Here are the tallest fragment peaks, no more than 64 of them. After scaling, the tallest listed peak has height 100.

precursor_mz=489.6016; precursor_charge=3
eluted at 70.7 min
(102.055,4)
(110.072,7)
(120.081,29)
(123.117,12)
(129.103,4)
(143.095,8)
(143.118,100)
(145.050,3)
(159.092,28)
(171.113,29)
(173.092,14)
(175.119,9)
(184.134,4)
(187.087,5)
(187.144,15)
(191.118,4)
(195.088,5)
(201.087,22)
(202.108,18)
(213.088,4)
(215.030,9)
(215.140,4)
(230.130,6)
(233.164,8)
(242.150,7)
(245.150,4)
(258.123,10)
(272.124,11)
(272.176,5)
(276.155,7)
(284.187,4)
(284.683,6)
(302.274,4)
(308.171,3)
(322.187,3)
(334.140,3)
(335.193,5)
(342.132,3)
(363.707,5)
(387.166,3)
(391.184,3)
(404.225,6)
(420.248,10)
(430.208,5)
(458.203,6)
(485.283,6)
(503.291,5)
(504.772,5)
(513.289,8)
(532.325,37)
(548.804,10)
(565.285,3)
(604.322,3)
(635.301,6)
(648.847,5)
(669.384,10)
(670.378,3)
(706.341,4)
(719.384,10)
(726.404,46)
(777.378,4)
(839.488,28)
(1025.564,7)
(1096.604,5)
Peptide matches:
1. GIAEAWLGHPIFR: 99%
Modifications: none | Calculated mass: 1465.7830 Da | Mass error: -0.0 ppm | Intensity explained: 72% | Bonds covered: 10 of 12 | Organism: Ectocarpus siliculosus | Peptide ends: one end was not made by the enzyme | Residues whose order the peaks leave open: G1-I2, P10-I11
Labelled peaks: 102.055 imm E; 110.072 imm H; 120.081 imm F; 143.118 a2; 159.092 imm W; 171.113 b2; 173.092 int AE-CO; 175.119 y1; 195.088 int GH; 201.087 int AE; 230.130 int AW-CO; 242.150 b3; 258.123 int AW; 272.124 int AEA; 308.171 int LGH; 322.187 y2; 335.193 y5++; 363.707 y6++; 387.166 int EAW; 420.248 y7++; 458.203 int AEAW; 504.772 y8-NH3++; 513.289 y8++; 532.325 y4; 548.804 y9++; 604.322 y10-H2O++; 648.847 y11++; 669.384 y5; 726.404 y6; 839.488 y7; 1025.564 y8; 1096.604 y9

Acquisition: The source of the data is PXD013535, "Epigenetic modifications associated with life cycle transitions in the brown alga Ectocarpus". Biological source: Ectocarpus siliculosus. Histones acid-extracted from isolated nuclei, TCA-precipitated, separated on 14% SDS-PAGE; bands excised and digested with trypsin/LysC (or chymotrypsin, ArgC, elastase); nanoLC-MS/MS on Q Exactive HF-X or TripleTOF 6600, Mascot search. Sample details: strain: Ec32; material: histones from isolated nuclei; extract: acid-extracted histones, SDS-PAGE gel band, protease digest. enzyme=trypsin. MS2 spectra: HCD, acquired on Q Exactive HF-X.